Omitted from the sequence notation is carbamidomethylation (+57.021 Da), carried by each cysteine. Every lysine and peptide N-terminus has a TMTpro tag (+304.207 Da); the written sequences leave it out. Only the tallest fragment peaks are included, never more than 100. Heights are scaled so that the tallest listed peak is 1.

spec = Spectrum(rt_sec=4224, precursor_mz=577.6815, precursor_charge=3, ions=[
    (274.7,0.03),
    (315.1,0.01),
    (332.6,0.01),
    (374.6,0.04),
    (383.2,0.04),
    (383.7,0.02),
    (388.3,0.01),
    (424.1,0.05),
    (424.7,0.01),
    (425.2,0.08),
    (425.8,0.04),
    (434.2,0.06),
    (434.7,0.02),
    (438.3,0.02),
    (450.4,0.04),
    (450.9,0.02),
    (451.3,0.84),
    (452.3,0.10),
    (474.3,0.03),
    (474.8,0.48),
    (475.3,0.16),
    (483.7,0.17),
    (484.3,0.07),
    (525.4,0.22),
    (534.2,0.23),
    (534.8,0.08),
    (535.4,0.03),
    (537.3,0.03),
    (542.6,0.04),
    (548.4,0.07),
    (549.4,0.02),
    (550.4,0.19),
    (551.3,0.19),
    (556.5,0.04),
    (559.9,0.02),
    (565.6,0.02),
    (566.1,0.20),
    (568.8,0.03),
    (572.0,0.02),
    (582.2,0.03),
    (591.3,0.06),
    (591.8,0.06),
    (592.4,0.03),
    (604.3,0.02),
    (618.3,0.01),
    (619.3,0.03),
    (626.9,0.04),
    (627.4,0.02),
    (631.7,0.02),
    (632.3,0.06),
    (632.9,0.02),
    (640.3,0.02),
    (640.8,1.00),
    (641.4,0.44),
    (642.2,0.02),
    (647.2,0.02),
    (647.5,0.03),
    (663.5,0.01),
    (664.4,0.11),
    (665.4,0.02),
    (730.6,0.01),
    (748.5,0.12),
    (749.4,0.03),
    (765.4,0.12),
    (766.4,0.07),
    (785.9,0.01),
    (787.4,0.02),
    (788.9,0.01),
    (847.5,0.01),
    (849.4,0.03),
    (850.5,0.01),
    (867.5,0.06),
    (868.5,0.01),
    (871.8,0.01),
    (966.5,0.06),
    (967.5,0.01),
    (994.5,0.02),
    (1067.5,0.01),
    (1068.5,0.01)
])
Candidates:
1. NVTFTVTNVK (confidence 99%)
PTMs: only the fixed ones; Chemical formula: C66[13C]14H133N15[15N]4O22; Matched intensity: 53%; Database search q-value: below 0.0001; Protein: Lipoprotein (KY5_2283, A0A291Q6E4); Position in protein: 89-98; Organism: Streptomyces formicae; Residues the ladder does not order: N1-T3, F4-T5
Annotated peaks:
y_4++ 383.2
b_5-H2O++ 425.2
y_1 451.3
y_1 M+1 452.3
b_6++ or y_6++ 483.7
b_7-H2O++ 525.4
b_7++ 534.2
y_2 550.4
b_3 619.3
b_9++ 640.8
y_3 664.4
y_3 M+1 665.4
y_4-NH3 or b_4-H2O 748.5
y_4 765.4
b_5-H2O 849.4
b_5 867.5
b_5 M+1 868.5
b_6 966.5
b_6 M+1 967.5
b_7 1067.5

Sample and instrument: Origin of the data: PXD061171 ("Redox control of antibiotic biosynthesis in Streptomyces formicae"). Species: Streptomyces formicae. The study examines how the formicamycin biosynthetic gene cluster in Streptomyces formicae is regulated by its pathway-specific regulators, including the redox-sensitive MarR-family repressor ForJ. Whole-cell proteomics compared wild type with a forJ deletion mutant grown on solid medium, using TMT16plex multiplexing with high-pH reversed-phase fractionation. The sample: material: whole-cell biomass; medium: SFM agar; time: 5 days growth. Enzyme used for proteolysis: trypsin. Data were collected with CID fragmentation on Orbitrap Eclipse. Fragment m/z values are accurate only to about 0.5.